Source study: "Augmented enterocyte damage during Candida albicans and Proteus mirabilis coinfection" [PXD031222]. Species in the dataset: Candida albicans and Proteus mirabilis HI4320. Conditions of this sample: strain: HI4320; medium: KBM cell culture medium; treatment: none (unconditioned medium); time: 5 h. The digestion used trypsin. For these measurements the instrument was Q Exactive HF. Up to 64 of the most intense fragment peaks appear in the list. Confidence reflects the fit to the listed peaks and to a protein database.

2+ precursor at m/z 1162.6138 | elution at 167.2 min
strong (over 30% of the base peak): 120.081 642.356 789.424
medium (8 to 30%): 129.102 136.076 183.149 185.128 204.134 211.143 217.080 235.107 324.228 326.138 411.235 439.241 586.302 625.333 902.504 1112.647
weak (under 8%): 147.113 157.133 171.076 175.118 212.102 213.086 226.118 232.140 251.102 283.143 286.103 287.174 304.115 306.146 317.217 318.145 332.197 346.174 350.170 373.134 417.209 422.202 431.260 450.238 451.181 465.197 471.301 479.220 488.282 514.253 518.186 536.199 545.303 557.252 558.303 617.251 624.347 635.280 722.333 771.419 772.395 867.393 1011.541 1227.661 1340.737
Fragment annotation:
y1 +K	147.113
y2 +G	204.134
y3 +I	317.217
y4 +N	431.260
y5 +G	488.282
y6 +G	545.303
y7 +P	642.356
y8 +F	789.424
y9 +I	902.504
y11 +PI	1112.647
y12 +D	1227.661
b2 +LA	185.128
b3 +F	332.197
b7	722.333
y1-H2O	129.102
y7-NH3	625.333
y8-NH3	772.395
b8-H2O	867.393
a2	157.133
internal-PI-CO	183.149
internal-PI	211.143
internal-PGG	212.102
internal-DP	213.086
internal-TD	217.080
internal-FS	235.107
internal-SY	251.102
internal-STD-H2O	286.103
internal-STD	304.115
internal-AFS	306.146
internal-PII	324.228
internal-SYV	350.170
internal-FSTD	451.181
internal-DSYV	465.197
immonium F	120.081
immonium Y	136.076
Putative IDs: {"LAFSTDSYVIDPIIFPGGNIGK": "confident"}
Theoretical neutral mass: 2323.2100 Da
Precursor error: +1.3 ppm
Matched intensity: 72%
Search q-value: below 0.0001
Source protein: Hydrogenase formation protein (hypE, B4F2X6)
Location: 56-77
Taxon: Proteus mirabilis